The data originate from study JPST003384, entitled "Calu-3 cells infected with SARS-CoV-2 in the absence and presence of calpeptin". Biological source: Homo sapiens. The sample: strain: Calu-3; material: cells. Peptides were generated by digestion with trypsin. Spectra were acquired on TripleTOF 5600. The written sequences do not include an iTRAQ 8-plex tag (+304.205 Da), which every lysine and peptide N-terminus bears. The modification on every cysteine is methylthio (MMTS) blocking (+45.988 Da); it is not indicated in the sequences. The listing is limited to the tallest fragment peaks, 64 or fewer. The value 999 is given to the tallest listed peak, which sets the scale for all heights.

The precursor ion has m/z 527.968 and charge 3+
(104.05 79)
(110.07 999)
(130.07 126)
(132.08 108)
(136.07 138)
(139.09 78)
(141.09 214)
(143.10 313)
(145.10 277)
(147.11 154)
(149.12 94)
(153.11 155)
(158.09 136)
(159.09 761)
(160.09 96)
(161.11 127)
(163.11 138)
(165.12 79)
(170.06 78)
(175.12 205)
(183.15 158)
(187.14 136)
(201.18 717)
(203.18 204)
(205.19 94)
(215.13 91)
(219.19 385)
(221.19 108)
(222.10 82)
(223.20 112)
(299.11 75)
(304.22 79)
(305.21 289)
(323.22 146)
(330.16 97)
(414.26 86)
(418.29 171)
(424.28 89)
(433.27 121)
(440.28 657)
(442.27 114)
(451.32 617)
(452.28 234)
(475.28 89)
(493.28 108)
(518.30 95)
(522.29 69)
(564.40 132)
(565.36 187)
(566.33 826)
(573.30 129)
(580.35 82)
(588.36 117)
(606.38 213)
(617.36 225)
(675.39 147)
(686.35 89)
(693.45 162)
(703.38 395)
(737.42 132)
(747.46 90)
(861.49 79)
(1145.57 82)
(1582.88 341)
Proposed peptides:
1. FNHWELK - 0.99
Modifications: only the fixed ones | Calculated mass: 1580.8925 Da | Intensity explained: 37% | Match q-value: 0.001 | Organism: Homo sapiens | Stretches of unproven order: none
Peak labels:
y1	451.32
y2	564.40
y3	693.45
b1	452.28
b2	566.33
b3	703.38
b3-NH3	686.35
a1	424.28
a3	675.39
precursor-NH3³⁺	522.29
imm H	110.07
imm W	159.09
cleaved tag	305.21